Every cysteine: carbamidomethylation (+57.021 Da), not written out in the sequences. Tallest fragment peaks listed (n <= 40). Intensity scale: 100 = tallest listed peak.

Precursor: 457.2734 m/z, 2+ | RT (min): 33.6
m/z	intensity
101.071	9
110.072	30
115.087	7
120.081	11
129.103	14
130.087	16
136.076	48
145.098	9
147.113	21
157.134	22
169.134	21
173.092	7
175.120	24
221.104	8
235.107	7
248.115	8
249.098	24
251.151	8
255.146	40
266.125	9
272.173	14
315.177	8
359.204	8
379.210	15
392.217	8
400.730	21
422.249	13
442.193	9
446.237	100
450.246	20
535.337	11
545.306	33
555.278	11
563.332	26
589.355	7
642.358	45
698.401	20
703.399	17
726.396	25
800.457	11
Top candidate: IPNETVIK
Estimated probability: 0.90
Mods: none; Intensity explained: 16%; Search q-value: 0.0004; Protein: MscS family small conductance mechanosenstiveion channel (tpn32, S6A0L1); Neutral mass: 912.532 Da; Order not fixed by the main ion series: E4-T5, V6-I7
Matched peaks: [(129.103, "y1-18"), (130.087, "y1-17"), (147.113, "y1"), (392.217, "y7-17(2+)"), (400.730, "y7(2+)"), (555.278, "b5"), (589.355, "y5"), (703.399, "y6"), (800.457, "y7")]
Probable second peptide in the scan: AIQHLYPVSSPR [z=3] - y1 175.120, y2 272.173, y3 359.204, y4 446.237, b4 450.246, y5 545.306, b5 563.332, y6 642.358, b6 726.396

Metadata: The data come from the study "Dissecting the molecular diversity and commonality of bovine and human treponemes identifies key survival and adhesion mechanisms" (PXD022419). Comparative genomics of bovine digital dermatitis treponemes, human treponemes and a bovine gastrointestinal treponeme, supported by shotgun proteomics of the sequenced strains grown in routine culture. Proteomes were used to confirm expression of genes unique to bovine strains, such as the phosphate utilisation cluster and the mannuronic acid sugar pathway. Sample details: organism: Treponema sp. T19; material: cell pellet. Proteolytic enzyme: trypsin. Spectra were acquired on Q Exactive.